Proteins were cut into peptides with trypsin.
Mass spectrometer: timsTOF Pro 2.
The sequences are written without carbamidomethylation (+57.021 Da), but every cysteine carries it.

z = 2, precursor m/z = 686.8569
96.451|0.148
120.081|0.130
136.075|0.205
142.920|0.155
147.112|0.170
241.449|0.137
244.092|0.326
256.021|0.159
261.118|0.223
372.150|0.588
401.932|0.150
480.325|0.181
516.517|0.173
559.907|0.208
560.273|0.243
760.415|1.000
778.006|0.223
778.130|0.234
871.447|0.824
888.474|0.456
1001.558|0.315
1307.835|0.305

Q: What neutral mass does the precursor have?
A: First m/z − 1.00728, then × 2: 1371.699 Da.

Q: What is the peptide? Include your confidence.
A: QDQLQLEKENK [99%]

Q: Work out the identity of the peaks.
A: 147.11 y1; 760.42 y6; 888.47 y7; 1001.56 y8; 244.09 b2; 372.15 b3; 871.45 y7-NH3

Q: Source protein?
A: Transmembrane protein (GSPATT00011478001, A0CYL0), residues 227 to 237; number of other genes with the same peptide: 1.